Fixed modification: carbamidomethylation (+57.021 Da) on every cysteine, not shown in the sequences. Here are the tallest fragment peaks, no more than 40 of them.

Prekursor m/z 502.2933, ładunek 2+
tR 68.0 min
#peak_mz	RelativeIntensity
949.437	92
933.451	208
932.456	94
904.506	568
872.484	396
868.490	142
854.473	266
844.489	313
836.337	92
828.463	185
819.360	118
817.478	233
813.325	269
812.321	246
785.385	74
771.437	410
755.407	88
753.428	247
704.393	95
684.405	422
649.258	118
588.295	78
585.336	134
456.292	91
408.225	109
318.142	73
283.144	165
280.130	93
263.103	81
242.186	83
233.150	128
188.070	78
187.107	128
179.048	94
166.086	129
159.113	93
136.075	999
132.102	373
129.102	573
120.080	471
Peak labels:
| m/z | ion |
|---|---|
| 132.102 | y1 |
| 233.150 | y2 |
| 704.393 | y6 |
| 817.478 | y7 |
| 904.506 | y8 |
| 187.107 | b2 |
| 456.292 | b4 |
| 684.405 | b6 |
| 771.437 | b7 |
| 872.484 | b8 |
| 753.428 | b7-18 |
| 854.473 | b8-18 |
| 159.113 | a2 |
| 844.489 | a8 |
Proposed sequence: VSIRLDSTL - 99%
Mods: none | Elemental formula: C43H78N12O15 | Mass error: +1.1 ppm | Explained intensity: 44% | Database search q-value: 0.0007 | Order not fixed by the main ion series: L5-D6

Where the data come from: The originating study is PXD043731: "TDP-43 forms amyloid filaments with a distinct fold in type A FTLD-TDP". Sample from Homo sapiens. Enzyme used for proteolysis: chymotrypsin. The instrument was Orbitrap Eclipse, and the fragmentation method was HCD.